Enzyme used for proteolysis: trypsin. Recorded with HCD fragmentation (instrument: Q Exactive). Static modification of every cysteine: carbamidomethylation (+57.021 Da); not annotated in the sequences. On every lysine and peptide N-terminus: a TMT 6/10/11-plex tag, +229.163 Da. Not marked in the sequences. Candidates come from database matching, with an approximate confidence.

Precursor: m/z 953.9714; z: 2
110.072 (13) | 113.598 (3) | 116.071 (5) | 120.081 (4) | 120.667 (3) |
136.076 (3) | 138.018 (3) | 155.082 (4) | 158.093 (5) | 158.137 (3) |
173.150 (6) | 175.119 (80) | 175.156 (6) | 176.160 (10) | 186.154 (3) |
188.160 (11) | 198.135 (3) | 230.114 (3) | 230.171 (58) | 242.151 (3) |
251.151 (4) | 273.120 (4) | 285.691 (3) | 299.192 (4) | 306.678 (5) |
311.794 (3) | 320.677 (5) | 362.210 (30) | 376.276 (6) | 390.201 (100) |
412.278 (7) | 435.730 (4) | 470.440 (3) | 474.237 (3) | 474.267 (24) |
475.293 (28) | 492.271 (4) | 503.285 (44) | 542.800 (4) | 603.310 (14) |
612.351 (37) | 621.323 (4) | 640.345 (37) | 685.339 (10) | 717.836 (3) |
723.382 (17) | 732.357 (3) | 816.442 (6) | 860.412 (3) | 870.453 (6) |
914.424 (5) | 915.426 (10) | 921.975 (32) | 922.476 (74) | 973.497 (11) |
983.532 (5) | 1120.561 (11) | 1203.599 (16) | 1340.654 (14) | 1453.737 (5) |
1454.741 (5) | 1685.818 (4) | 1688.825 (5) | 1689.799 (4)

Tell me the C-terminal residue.
R, arginine.

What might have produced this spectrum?
CLHM(+15.99)FLQEEAIDR (99%)

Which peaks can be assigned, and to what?
b1 = 390.20 | y1 = 175.12 | tag ion = 230.17 | b2 = 503.29 | b3 = 640.35 | a3 = 612.35 | parent-CH4SO^2+ = 921.98 | a1 = 362.21 | a2 = 475.29 | y4 = 474.27 | b4-CH4SO = 723.38 | y10-CH4SO = 1203.60 | y5 = 603.31 | y11-CH4SO = 1340.65 | immonium H = 110.07 | y8 = 973.50 | y9 = 1120.56 | b5-CH4SO = 870.45 | y12-CH4SO iso1 = 1454.74 | b6-CH4SO = 983.53 | y1-NH3 = 158.09 | y12-CH4SO = 1453.74 | y2-NH3 = 273.12 | int(LH) = 251.15 | immonium F = 120.08 | int(LQ) = 242.15 | y7 = 860.41 | y6 = 732.36

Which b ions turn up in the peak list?
b1, b2 and b3.